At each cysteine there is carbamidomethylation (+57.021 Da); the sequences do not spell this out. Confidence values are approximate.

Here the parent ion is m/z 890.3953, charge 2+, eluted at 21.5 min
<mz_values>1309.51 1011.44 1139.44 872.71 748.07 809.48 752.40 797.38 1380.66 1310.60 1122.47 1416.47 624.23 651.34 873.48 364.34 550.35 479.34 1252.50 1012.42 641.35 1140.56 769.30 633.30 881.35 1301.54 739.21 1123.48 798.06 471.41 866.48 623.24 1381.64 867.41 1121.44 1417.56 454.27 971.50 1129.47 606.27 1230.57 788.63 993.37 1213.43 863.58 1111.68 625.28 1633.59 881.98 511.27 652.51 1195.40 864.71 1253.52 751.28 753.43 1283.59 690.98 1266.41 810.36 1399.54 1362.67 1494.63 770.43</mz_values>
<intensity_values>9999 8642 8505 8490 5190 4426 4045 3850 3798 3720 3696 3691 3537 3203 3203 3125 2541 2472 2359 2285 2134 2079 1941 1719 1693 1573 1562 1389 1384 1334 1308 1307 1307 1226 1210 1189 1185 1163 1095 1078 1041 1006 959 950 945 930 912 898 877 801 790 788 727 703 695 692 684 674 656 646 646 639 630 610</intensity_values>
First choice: GEVNAGLQDSGTTADGCK (0.99)
Calculated monoisotopic mass: 1778.7741 Da; Precursor error: +1.1 ppm; Matched intensity: 81%; Backbone bonds with an ion: 14 of 17; From protein: Necrosis-and ethylene-inducing protein 1 (BN1723_009931, A0A0G4KUY6); Residues: 66-83; Neutral mass: 1778.776 Da; Stretches of unproven order: G1-E2, D9-S10, G16-C17
Annotation: y13 at 1309.51; y10 at 1011.44; y11 at 1139.44; y15++ at 748.07; y8 at 809.48; y7 at 752.40; y16++ at 797.38; y14 at 1380.66; y13 isotope at 1310.60; b15 at 1416.47; b7-NH3 at 624.23; y6 at 651.34; y3 at 364.34; y5 at 550.35; y4 at 479.34; y12 at 1252.50; y10 isotope at 1012.42; b7 at 641.35; y11 isotope at 1140.56; b8 at 769.30; y6-H2O at 633.30; precursor-H2O++ at 881.35; b14 at 1301.54; b5 at 471.41; b9-H2O at 866.48; b7-H2O at 623.24; y14 isotope at 1381.64; y11-H2O at 1121.44; b15 isotope at 1417.56; b5-NH3 at 454.27; b10 at 971.50; b12 at 1129.47; b13 at 1230.57; y16-H2O++ at 788.63; y10-H2O at 993.37; b13-NH3 at 1213.43; b12-H2O at 1111.68; b7-NH3 isotope at 625.28; b17 at 1633.59; b6-NH3 at 511.27; y6 isotope at 652.51; y12 isotope at 1253.52; b8-H2O at 751.28; y7 isotope at 753.43; b14-H2O at 1283.59; y14++ at 690.98; y8 isotope at 810.36; b15-NH3 at 1399.54; y14-H2O at 1362.67; y15 at 1494.63; b8 isotope at 770.43

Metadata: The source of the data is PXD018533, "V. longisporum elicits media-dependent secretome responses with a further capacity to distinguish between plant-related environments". This sample is of Verticillium longisporum origin. The sample: strain: Vl43; material: culture supernatant (exoproteome); medium: simulated xylem medium; time: 4 days in test medium after 4 days pre-culture. Proteins were cut into peptides with trypsin. The spectra come from LTQ Orbitrap Velos, and fragmentation was by CID. Fragment m/z values are accurate only to about 0.5.